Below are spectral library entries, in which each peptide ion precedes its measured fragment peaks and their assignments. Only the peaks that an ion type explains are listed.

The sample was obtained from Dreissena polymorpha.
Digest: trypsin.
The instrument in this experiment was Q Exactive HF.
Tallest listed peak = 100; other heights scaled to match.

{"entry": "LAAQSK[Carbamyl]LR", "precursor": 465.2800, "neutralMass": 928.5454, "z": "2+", "mass_to_charge": [84.045,86.097,101.071,115.087,143.081,157.133,158.092,175.119,185.128,200.103,256.165,259.140,271.141,271.175,288.202,328.696,329.190,442.278,459.303,529.314,546.335,657.368,674.394,728.405,745.431,816.471], "ab": [7,100,9,5,6,51,2,21,46,10,5,2,1,2,7,4,2,2,4,8,31,7,13,9,27,7], "ion": ["imm(Q-NH3)","imm(L/I)","imm(Q)","int AA-CO","int AA","a2","y1-NH3","y1","b2","int AQ","b3","int SK[Carbamyl]","int AAQ","y2-NH3","y2","y5-H2O++","y5-NH3++","y3-NH3","y3","y4-NH3","y4","y5-NH3","y5","y6-NH3","y6","y7"]}
Reliability: 0.90